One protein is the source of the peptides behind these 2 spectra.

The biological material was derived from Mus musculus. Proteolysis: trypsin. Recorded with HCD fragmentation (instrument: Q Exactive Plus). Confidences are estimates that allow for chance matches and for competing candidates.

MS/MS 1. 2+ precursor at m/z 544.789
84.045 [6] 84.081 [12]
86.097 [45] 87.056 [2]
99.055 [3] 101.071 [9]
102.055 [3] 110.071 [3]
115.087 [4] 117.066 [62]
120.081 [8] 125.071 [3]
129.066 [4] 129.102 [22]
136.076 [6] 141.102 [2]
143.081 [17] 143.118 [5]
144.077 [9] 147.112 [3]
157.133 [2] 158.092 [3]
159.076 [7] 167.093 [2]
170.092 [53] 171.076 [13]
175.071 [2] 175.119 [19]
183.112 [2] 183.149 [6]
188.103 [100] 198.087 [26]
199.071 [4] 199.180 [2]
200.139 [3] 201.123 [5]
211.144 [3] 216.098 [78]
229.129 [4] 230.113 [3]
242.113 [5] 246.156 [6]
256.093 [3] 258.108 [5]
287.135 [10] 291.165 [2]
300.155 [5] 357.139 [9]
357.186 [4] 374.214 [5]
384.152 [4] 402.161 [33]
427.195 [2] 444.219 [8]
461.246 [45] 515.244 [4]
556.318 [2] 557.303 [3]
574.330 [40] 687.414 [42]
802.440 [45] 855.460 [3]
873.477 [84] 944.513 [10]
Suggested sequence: (cam)-SAADLISQAR [very likely, 85%]; or none of these [long shot, 15%]
Fragment assignments: 188.10 a2; 873.48 y8; 216.10 b2; 117.07 a1; 802.44 y7; 461.25 y4; 86.10 imm(L/I); 687.41 y6; 574.33 y5; 402.16 b4; 198.09 b2-H2O; 175.12 y1; 143.08 AA internal; 287.14 b3; 944.51 y9; 101.07 imm(Q); 444.22 y4-NH3; 246.16 y2; 84.05 imm(Q-NH3); 374.21 y3; 300.16 ADL internal; 201.12 IS internal; 258.11 AAD internal; 229.13 y2-NH3; 384.15 b4-H2O; 357.19 y3-NH3; 515.24 b5; 115.09 AA-CO internal; 158.09 y1-NH3; 855.46 y8-H2O; 557.30 y5-NH3; 183.11 IS-H2O internal; 556.32 y5-H2O

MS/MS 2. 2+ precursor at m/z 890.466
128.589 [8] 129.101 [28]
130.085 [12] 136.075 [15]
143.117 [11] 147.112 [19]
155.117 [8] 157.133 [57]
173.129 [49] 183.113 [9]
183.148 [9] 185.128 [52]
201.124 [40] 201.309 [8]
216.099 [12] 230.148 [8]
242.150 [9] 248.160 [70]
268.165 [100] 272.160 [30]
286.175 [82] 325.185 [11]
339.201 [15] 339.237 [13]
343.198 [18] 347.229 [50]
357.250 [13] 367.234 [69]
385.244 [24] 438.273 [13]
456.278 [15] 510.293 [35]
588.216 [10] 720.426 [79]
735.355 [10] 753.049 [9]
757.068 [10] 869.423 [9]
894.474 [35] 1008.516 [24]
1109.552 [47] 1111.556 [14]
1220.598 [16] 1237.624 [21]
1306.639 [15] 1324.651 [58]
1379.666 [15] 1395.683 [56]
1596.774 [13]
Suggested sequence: AITVASQTNC(pam)PLYVTK [very likely, 90%]
Fragment assignments: 268.17 b3-H2O; 286.18 b3; 720.43 y6; 248.16 y2; 367.23 b4-H2O; 1324.65 y11; 157.13 a2; 1395.68 y12; 185.13 b2; 347.23 y3; 173.13 TV-CO internal; 1109.55 y9; 201.12 TV internal; 894.47 y7; 510.29 y4; 272.16 TVA internal; 129.10 y1-H2O; 1008.52 y8; 385.24 b4; 1237.62 y10; 147.11 y1; 1220.60 y10-NH3; 136.08 imm(Y); 1306.64 y11-H2O; 456.28 b5; 357.25 a4; 438.27 b5-H2O; 216.10 SQ internal; 130.09 y1-NH3; 183.11 TV-H2O internal; 230.15 y2-H2O

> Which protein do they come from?
Dihydropyrimidinase-related protein 3 (Dpysl3, Q62188).

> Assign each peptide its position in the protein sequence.
AITVASQTNCPLYVTK (239-254), SAADLISQAR (259-268).

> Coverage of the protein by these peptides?
26 of 570 residues (5%).